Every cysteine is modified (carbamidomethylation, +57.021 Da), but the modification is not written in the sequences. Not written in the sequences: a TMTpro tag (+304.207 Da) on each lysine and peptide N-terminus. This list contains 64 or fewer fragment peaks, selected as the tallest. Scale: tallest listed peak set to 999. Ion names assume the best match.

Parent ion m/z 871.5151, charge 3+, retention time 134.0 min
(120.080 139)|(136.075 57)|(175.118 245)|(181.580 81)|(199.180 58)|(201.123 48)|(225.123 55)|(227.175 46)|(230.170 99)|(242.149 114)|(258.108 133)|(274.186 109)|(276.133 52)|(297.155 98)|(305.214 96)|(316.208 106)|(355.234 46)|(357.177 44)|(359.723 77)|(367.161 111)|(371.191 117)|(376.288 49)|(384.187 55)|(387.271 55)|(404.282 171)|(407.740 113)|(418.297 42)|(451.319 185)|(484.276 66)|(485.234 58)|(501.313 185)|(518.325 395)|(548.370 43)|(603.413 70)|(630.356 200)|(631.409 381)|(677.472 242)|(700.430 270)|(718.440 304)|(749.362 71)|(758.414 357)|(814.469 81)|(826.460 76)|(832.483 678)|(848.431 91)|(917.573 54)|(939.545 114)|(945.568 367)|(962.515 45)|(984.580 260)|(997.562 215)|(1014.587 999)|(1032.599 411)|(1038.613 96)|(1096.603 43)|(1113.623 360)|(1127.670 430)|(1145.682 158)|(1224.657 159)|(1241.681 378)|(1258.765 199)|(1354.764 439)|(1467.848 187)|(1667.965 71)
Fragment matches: 1014.587 is b7-18, 832.483 is b5, 1354.764 is y11, 1127.670 is b8-18, 1032.599 is b7, 518.325 is b2, 631.409 is b3, 1241.681 is y10, 945.568 is b6, 1113.623 is y9, 758.414 is y6, 718.440 is b4, 700.430 is b4-18, 984.580 is y8, 175.118 is y1, 630.356 is y5, 1258.765 is b9, 1467.848 is y12, 501.313 is y4, 404.282 is b1, 1224.657 is y10-17, 1145.682 is b8, 258.108 is int QE, 371.191 is int IQE, 242.149 is int IQ, 939.545 is y16-17^2, 274.186 is y2, 305.214 is cleaved tag, 814.469 is b5-18, 1667.965 is y14, 603.413 is a3, 484.276 is y8-17^2, 199.180 is int II-28, 485.234 is int LQEN, 387.271 is y3, 917.573 is a6, 376.288 is a1, 201.123 is int IS, 227.175 is int II, 355.234 is int IIQ, 357.177 is int ENI, 1096.603 is y9-17
Proposed peptide: VNISNISIIIQELLQENIVR
Match probability: 99%
Next best: none
Mods: only the fixed ones
Molecular formula: C110[13C]7H203N29[15N]2O35
Theoretical neutral mass: 2611.5233 Da
Explained intensity: 81%
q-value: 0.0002
Neutral mass: 2611.523 Da
Order not fixed by the main ion series: none

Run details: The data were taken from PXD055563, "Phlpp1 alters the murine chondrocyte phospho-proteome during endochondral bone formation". The biological material was derived from Mus musculus. Sample conditions: material: chondrocytes; extract: total protein (unenriched); fraction: 03. The proteins underwent trypsin digestion. The mass spectrometer was Orbitrap Fusion Lumos.